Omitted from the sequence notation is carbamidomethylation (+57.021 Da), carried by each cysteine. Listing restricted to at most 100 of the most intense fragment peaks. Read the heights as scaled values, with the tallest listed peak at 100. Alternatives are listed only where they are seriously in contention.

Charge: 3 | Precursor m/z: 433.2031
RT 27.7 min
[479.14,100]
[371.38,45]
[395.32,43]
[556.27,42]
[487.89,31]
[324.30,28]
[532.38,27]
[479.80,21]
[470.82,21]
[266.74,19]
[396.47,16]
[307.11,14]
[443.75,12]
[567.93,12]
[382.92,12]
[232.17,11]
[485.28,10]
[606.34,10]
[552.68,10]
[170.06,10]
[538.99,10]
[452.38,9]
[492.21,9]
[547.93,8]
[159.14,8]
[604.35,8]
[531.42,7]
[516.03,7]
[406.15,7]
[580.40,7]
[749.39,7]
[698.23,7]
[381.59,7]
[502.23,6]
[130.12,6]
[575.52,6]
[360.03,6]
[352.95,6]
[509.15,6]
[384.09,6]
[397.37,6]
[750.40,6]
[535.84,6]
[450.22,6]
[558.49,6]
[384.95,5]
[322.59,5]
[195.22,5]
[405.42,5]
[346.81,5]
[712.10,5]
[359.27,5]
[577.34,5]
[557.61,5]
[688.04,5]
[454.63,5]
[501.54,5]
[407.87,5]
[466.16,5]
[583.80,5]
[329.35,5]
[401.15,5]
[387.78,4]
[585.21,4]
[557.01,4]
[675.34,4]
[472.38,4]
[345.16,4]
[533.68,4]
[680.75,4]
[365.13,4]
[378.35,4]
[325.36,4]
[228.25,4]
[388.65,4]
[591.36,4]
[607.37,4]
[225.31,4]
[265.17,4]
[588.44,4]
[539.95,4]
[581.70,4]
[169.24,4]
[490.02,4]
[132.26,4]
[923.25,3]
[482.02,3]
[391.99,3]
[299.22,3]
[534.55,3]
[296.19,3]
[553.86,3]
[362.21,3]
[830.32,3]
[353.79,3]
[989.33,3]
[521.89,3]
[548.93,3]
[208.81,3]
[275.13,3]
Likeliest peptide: WHQGNE(+14.02)HYGR (highly likely)
Mods: methylation on E6; Calculated monoisotopic mass: 1296.5748 Da; Error: +9.7 ppm; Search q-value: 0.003; Protein match: Ryanodine receptor 2 (Ryr2, E9Q401); Protein's organism: Mus musculus; Precursor neutral mass: 1296.587 Da
Annotated peaks:
ion	m/z
y2	232.17
y3	395.32
y4	532.38
y4²⁺	266.74
y5	675.34
y8²⁺	487.89
y9²⁺	556.27
y9³⁺	371.38
b2	324.30
b4-NH3	492.21
b5-NH3	606.34
b3 or b7²⁺	452.38
imm W	159.14
y3 M+1	396.47
b5-NH3 M+1	607.37

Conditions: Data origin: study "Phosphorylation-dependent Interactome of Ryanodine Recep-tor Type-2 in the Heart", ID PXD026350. Sampled organism(s): Mus musculus. Conditions of this sample: material: heart ventricle lysate. enzyme=trypsin. MS/MS on LTQ Orbitrap Discovery, fragmentation by CID. Fragment m/z values are accurate only to about 0.5.